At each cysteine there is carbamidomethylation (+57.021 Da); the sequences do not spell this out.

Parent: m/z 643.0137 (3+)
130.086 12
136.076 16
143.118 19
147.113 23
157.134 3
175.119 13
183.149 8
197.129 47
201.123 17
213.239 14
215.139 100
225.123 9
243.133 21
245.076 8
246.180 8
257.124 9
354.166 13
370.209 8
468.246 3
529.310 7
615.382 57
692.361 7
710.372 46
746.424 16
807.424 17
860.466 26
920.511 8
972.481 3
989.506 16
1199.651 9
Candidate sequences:
* EIELKDPIENMGAQLVK [99%]
Mods: none
Elemental formula: C84H143N21O28S
Precursor mass error: +3.1 ppm
Share of listed intensity explained: 71%
Bonds covered: 8 of 16
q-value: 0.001
Measured neutral mass: 1926.019 Da
Residues whose order the peaks leave open: E1-I2, E3-D6, P7-I8, G12-L15
Annotated peaks: 147.11 y1, 246.18 y2, 615.38 y6, 746.42 y7, 860.47 y8, 989.51 y9, 1199.65 y11, 243.13 b2, 130.09 y1-17, 972.48 y9-17, 225.12 b2-18, 354.17 b3-18, 710.37 b6-18, 807.42 b7-18, 920.51 b8-18, 215.14 a2, 257.12 internal GAQ, 370.21 internal GAQL

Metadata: Peptides were produced with trypsin as the protease. Instrument of acquisition: Q Exactive.